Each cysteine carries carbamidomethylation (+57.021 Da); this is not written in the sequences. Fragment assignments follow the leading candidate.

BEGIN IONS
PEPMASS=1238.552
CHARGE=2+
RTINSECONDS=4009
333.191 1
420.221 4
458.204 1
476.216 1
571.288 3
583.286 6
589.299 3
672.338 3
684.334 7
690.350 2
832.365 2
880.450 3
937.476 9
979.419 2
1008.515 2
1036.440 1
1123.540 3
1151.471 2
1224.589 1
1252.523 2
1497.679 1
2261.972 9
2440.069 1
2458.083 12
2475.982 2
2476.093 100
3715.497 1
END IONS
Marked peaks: 333.191 y2 +WK, 420.221 y3 +S, 583.286 y4 +Y, 684.334 y5 +T, 880.450 y7 +PV, 937.476 y8 +G, 1008.515 y9 +A, 1123.540 y10 +D, 1224.589 y11 +T, 1497.679 y14 +GDT, 2261.972 y20, 476.216 b4, 589.299 b5 +L, 690.350 b6 +T, 979.419 b8 +CE, 1036.440 b9 +G, 1151.471 b10 +D, 1252.523 b11 +T, 458.204 b4-H2O, 571.288 b5-H2O, 672.338 b6-H2O, 832.365 b7-H2O, 2476.093 precursor
Top candidate: TICTLTCEGDTTDAGPVTYSWK
Reliability: very strong
Mods: only the fixed ones
Molecular formula: C105H162N26O39S2
Backbone bonds with an ion: 16 of 21
Protein match: Uncharacterized LOC115179321 (LOC115179321, A0A674BDS6)
Stretches of unproven order: T1-I2, C3-T4, C7-E8, P16-V17, W21-K22

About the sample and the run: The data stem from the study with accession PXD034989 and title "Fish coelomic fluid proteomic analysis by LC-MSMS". The protease here was trypsin. Mass spectrometer: timsTOF Pro.